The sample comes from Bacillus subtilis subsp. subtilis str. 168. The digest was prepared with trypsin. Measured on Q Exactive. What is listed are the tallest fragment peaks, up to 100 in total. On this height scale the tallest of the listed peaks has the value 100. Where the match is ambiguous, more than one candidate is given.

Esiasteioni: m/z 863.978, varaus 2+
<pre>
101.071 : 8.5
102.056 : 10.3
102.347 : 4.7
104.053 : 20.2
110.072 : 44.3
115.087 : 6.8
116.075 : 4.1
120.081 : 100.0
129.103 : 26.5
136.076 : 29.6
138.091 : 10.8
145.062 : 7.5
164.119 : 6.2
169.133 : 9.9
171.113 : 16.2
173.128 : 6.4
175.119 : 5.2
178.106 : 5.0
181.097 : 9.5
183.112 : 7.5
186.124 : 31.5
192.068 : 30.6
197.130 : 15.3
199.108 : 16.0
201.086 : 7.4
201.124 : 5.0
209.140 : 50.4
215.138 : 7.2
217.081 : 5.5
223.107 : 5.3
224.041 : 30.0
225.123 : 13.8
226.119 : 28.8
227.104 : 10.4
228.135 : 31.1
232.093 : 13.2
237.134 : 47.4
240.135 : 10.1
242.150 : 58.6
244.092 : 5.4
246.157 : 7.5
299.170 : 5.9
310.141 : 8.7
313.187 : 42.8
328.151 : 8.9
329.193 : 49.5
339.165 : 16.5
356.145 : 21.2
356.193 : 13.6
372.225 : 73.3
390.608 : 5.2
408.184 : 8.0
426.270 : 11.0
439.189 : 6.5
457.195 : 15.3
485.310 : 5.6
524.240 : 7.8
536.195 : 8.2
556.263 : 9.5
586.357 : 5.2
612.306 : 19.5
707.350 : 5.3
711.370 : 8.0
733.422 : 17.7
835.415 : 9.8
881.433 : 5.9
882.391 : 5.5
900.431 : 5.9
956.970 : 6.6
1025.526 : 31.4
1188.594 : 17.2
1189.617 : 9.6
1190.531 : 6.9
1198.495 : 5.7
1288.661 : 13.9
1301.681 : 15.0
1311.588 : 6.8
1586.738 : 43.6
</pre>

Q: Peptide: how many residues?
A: 17 residues in total.

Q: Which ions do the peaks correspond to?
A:
175.119,y1
329.193,y3
612.306,y6
711.370,y7
1025.526,y11
1188.594,y12
1301.681,y13
242.150,b2
313.187,b3
426.270,b4
225.123,b2-NH3
244.092,int. AN[+0.9840]G
101.071,Imm-Q
136.076,Imm-Y

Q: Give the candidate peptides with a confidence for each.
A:
#1 LQAILYGGSIVPAN[+0.9840]GPR, confident, 98%

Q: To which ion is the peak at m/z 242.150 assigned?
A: The peak at m/z 242.150 is the ion b2, which here means the first 2 residues (LQ), charge 1+.